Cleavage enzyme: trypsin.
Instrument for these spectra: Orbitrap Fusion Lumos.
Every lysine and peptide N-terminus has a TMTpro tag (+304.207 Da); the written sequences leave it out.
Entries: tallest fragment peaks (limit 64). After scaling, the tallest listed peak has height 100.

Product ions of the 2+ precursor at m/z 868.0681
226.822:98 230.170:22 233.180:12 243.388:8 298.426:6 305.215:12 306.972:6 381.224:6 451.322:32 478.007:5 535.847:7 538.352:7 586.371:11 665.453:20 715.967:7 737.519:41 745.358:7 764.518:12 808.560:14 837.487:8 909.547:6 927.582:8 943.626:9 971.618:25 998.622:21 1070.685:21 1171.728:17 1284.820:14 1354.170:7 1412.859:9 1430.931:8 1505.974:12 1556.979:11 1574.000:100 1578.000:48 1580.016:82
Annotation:
451.322,y1 +K
665.453,y3 +TL
764.518,y4 +V
927.582,y5 +Y
998.622,y6 +A
737.519,b1 +K
808.560,b2 +A
971.618,b3 +Y
1070.685,b4 +V
535.847,b4++
1171.728,b5 +T
586.371,b5++
1284.820,b6 +L
943.626,a3
305.215,cleaved tag
Ranked matches: {"KAYVTLK": 0.99}
Modified residues: only the fixed ones | Calculated mass: 1734.1225 Da | Bonds covered: 6 of 6 | Observed mass: 1734.122 Da | Order not fixed by the main ion series: none